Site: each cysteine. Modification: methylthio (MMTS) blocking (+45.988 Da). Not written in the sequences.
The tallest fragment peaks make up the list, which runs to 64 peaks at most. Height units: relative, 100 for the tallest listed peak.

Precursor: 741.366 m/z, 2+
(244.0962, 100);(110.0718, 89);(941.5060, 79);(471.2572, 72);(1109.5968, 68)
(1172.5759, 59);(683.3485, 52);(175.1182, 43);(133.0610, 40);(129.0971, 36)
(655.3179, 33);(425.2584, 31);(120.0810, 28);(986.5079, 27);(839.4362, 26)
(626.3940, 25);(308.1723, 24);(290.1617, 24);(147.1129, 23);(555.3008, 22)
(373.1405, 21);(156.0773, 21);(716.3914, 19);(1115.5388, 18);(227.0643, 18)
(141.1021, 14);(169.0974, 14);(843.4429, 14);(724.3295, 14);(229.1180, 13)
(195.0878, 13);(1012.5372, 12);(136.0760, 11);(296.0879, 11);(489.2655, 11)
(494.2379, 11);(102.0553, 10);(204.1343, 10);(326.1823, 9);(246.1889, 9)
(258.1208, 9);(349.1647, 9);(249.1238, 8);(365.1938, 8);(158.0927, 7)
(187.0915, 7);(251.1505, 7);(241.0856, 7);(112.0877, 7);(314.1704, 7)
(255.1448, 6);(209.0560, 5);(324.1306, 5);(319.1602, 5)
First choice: DQEPAPQNIDQVK
How sure: firm
Mods: none; Calculated mass: 1480.7158 Da; Bond coverage: 7 of 12; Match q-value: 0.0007; Observed mass: 1480.717 Da
Peaks accounted for: 244.0962 (b2), 941.5060 (y8), 471.2572 (y8^2), 1109.5968 (y10), 147.1129 (y1), 555.3008 (y10^2), 373.1405 (b3), 716.3914 (y6), 227.0643 (b2-NH3), 1012.5372 (y9), 489.2655 (y4), 102.0553 (Imm-E)

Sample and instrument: Biological source: Gallus gallus. The sample: strain: specific-pathogen-free White Leghorn; material: spleen; time: 4 days post-infection. Peptides were generated by digestion with trypsin. The data come from Q Exactive.